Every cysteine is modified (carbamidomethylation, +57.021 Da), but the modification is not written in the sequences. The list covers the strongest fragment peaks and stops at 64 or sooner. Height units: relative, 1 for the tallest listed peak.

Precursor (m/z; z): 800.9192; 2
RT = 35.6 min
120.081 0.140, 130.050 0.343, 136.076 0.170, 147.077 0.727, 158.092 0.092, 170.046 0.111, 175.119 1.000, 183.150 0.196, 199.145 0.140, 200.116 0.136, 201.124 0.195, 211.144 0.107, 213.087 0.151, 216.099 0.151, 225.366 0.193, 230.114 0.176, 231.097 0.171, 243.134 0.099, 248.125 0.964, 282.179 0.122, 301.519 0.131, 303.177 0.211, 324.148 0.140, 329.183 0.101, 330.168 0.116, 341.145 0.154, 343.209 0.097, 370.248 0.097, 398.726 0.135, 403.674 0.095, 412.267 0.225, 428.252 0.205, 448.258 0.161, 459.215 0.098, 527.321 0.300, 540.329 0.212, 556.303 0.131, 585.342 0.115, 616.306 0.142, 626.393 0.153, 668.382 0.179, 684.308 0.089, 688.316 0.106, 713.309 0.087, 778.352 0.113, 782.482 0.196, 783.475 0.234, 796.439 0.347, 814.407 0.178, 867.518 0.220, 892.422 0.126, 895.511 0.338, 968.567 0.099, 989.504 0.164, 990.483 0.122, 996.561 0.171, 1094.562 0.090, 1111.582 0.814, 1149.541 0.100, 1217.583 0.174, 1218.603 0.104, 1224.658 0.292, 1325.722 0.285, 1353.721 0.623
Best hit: RAALQQQVTDLETQ, probability 0.99
Modified residues: none
Calculated mass: 1599.8216 Da
Mass error: +1.4 ppm
Explained intensity: 54%
Cleavages seen: 10 of 13
From protein: PspA/IM30 family protein (OGH68_09520, A0ABY6I4D9)
Protein positions: 91-104
Organism: Streptomyces peucetius
Cleavage: one end was not made by the enzyme
Peak labels:
ion	m/z
y1-17	130.050
y1	147.077
VT internal	201.124
y2-18	230.114
y2-17	231.097
LE internal	243.134
y2	248.125
QVT internal	329.183
TDL internal	330.168
b7^2	398.726
b4	412.267
b8^2	448.258
b5	540.329
b10^2	556.303
b6	668.382
y6-18	688.316
b7	796.439
a8	867.518
b8	895.511
a9	968.567
b9	996.561
b10-17	1094.562
b10	1111.582
b11	1224.658
a12	1325.722
b12	1353.721

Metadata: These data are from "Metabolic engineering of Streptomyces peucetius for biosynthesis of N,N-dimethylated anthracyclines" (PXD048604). The biological source of the sample is Streptomyces peucetius subsp. caesius. enzyme=trypsin. Instrument and fragmentation method: Q Exactive HF, HCD.